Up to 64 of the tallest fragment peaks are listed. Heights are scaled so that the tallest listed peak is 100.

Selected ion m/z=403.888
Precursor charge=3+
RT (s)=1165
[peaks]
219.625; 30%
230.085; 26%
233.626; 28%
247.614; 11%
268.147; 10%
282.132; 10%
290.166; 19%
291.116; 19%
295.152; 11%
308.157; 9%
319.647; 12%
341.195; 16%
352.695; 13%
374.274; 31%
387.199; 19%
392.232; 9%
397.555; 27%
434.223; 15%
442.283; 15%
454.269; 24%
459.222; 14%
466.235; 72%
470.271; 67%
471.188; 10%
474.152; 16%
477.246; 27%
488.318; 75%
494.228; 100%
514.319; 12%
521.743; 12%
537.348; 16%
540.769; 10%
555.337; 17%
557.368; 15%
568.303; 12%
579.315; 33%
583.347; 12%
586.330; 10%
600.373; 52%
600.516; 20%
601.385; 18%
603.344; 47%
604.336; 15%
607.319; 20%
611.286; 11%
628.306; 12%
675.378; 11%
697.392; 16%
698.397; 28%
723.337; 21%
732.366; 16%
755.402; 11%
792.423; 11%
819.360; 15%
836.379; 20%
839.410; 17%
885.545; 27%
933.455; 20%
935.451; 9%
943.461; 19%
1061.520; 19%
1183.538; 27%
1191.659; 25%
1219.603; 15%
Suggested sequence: LRAEIDNVKK, carrying an aluminium ion in place of three protons (+23.958 Da) at an undetermined site
ID confidence: 90%
Source protein: Keratin, type II cytoskeletal 5 (KRT5, P13647)
Species: Homo sapiens
Neutral mass: 1208.642 Da
Fragment assignments:
247.614,b4^2
295.152,b5-H2O^2
374.274,y3
459.222,b8-H2O^2
466.235,a4
488.318,y4
494.228,b4
579.315,a5
603.344,y5
607.319,b5
819.360,b7-NH3
836.379,b7
935.451,b8

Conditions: Species: Homo sapiens. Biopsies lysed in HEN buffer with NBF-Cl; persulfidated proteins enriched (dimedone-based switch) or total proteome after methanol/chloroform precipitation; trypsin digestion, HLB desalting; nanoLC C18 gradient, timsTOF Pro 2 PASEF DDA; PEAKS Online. Sample conditions: material: esophageal biopsy. The peptides result from digestion with trypsin. Measured on timsTOF Pro 2.